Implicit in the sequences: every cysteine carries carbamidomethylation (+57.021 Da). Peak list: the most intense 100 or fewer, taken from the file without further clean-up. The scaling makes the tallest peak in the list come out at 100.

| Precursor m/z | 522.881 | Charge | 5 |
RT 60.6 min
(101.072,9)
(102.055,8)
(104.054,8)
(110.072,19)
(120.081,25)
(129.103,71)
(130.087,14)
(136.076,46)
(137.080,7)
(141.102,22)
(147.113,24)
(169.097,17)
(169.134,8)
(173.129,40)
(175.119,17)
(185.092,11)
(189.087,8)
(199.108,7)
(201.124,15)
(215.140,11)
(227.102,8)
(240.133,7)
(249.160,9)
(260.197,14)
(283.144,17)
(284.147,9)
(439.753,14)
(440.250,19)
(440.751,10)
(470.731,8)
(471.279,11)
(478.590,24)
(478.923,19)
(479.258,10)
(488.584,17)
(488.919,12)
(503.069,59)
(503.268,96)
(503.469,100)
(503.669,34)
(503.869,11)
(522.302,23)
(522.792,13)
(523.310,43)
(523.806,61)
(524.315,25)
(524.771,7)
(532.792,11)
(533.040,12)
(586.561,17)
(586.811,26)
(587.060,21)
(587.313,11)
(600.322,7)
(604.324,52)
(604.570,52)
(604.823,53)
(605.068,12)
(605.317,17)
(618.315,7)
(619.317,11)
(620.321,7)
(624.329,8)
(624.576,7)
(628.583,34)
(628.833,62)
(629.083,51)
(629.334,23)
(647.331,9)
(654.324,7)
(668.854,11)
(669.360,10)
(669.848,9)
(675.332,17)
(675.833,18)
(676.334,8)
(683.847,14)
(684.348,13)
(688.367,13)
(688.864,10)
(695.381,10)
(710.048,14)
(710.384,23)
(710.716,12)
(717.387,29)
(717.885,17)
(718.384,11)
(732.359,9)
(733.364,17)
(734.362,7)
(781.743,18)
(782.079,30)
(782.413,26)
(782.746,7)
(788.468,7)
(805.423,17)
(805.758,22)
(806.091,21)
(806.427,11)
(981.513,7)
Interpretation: VPASQPRPESKPESQ[+0.9840]IPPQRPQR
Estimated probability: 0.45
Other possibilities: VPASQPRPESKPESQIPPQRPQ[+0.9840]R (prob. 0.25); VPASQPRPESKPESQIPPQ[+0.9840]RPQR (prob. 0.15)
The site of the modification is ambiguous.
Taxon: Homo sapiens; Measured neutral mass: 2609.369 Da
Interpreted peaks for the leading candidate: y1 = 175.12, y7^2 = 439.75, y11^2 = 668.85, y12^3 = 478.59, y18^3 = 710.05, y20^3 = 781.74, y21^3 = 805.42, y22^5 = 503.07, a2 = 169.13, Imm-Q = 101.07, Imm-E = 102.06, y12^3 13C = 478.92, y12^3 13C2 = 479.26, y22^5 13C = 503.27, y22^5 13C2 = 503.47, y22^5 13C3 = 503.67, y11^2 13C = 669.36, y18^3 13C = 710.38, y18^3 13C2 = 710.72, y20^3 13C = 782.08, y20^3 13C2 = 782.41, y20^3 13C3 = 782.75, y21^3 13C = 805.76, y21^3 13C2 = 806.09, y21^3 13C3 = 806.43

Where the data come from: The sample derives from Homo sapiens. Experimental condition: material: cells; extract: HLA class I bound peptides (immunoprecipitation); fraction: SCX fraction 2. The data were collected using HCD fragmentation.